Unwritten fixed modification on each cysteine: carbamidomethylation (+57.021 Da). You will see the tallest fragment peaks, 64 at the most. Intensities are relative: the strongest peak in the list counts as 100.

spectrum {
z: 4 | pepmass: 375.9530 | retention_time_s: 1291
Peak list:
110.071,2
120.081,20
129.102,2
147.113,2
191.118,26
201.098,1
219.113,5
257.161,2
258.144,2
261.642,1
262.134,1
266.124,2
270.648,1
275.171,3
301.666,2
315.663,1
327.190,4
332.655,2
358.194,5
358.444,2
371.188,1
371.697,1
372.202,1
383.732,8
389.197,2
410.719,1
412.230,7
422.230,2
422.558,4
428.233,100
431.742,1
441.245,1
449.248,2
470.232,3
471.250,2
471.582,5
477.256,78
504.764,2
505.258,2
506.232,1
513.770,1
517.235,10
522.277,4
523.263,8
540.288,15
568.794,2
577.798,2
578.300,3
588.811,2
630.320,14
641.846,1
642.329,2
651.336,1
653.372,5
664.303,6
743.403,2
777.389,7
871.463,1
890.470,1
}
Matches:
  AFGRTSDLIQHQK (99%)
Precursor mass error: -1.1 ppm; Cleavages seen: 9 of 12; Stretches of unproven order: G3-S6
Fragment annotation: 428.233 (y11^3+), 477.256 (y12^3+), 191.118 (a2), 120.081 (immonium F), 540.288 (y4), 383.732 (y6^2+), 523.263 (y4-NH3), 412.230 (y3), 219.113 (b2), 653.372 (y5), 358.194 (y12^4+), 522.277 (y4-H2O), 327.190 (y5^2+), 275.171 (y2), 129.102 (y1-H2O), 358.444 (y12^4+ M+1), 258.144 (y2-NH3), 147.113 (y1), 110.071 (immonium H), 266.124 (internal QH), 257.161 (y2-H2O), 270.648 (y4^2+), 441.245 (y7^2+), 262.134 (y4-NH3^2+), 371.697 (parent-NH3^4+), 641.846 (y11^2+)

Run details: Recorded for this sample: run type: standard. Fragmentation technique: HCD. The peptides are synthetic standards.